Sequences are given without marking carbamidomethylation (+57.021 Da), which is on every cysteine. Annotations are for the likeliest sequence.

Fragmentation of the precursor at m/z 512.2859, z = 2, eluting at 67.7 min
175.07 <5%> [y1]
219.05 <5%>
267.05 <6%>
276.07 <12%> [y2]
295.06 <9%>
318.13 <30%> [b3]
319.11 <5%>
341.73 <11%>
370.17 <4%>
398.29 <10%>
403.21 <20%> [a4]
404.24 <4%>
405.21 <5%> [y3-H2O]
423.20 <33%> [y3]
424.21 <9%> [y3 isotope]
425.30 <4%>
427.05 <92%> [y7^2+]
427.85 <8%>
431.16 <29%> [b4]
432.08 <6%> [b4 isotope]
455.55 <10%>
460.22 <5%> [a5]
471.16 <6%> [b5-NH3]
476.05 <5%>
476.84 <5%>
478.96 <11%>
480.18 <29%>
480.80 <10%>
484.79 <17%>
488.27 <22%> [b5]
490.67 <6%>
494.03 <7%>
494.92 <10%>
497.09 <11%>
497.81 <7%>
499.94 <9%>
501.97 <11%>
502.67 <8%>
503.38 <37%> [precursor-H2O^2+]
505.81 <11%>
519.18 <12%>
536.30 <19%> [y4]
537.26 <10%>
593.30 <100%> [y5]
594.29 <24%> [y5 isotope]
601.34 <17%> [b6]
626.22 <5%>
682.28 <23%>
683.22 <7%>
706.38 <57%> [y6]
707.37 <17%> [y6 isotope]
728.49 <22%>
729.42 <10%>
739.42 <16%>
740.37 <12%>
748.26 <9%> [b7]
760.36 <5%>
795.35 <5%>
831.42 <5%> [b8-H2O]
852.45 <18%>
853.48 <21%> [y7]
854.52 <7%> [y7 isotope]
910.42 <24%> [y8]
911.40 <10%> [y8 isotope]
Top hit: IGM[Oxidation]LGLFTR - 0.99
Modified residues: oxidation on M3 | Calculated mass: 1022.5583 Da | Error: -1.0 ppm | Share of listed intensity explained: 62% | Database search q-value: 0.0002 | Stretches of unproven order: none

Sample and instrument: Peptides were produced with trypsin as the protease. Peptides were fragmented with CID. Fragment masses are of low resolution, good to about 0.5 m/z.